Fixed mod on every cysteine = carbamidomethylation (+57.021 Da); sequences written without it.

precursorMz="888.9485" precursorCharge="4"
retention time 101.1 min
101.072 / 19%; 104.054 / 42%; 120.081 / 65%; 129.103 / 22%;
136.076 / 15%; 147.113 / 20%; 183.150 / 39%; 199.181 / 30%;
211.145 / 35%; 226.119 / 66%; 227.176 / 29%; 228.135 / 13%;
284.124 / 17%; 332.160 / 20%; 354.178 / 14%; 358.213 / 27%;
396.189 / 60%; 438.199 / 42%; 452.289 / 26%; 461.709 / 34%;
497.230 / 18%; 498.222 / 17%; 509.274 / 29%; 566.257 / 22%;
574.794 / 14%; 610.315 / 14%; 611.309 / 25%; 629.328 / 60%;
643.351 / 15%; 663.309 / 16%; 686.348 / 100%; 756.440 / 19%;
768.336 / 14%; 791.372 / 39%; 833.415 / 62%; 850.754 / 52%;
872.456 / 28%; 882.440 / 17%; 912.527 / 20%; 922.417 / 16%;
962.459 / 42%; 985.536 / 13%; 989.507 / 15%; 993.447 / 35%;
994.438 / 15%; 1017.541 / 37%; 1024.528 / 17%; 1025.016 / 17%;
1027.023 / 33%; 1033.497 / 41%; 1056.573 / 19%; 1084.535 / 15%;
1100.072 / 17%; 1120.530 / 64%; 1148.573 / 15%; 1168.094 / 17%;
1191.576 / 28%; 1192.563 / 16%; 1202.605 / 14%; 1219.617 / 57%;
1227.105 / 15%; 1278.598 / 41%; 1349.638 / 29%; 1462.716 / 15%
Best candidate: LLPQPDPQQMAPIFASNLELASASAEFGPEQQK, firm
Modified residues: none; Calculated mass: 3551.7606 Da; Precursor error: +1.2 ppm; Protein: Ubiquitin-like modifier-activating enzyme 7 (UBA7, P41226); Position in protein: 756-788; Organism: Homo sapiens; Precursor neutral mass: 3551.765 Da
Peaks accounted for: 101.072 = imm. Q | 104.054 = imm. M | 120.081 = imm. F | 129.103 = y1-H2O | 147.113 = y1 | 183.150 = LP-CO internal | 199.181 = a2 | 211.145 = LP internal | 226.119 = PQ internal | 227.176 = b2 | 228.135 = NL internal | 284.124 = GPE internal | 354.178 = PQQ internal | 358.213 = PIF internal | 438.199 = PQPD internal | 452.289 = b4 | 566.257 = PDPQQ internal | 629.328 = y5 | 663.309 = PQPDPQ internal | 686.348 = y6 | 833.415 = y7 | 872.456 = b8-NH3 | 962.459 = y8 | 1017.541 = b9 | 1033.497 = y9 | 1120.530 = y10 | 1148.573 = b10 | 1191.576 = y11 | 1219.617 = b11 | 1278.598 = y12 | 1349.638 = y13 | 1462.716 = y14

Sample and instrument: Species sampled: Homo sapiens. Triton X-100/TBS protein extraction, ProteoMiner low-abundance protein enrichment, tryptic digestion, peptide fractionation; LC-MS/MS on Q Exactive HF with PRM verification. Enzyme used for proteolysis: trypsin. Precursors were fragmented using HCD.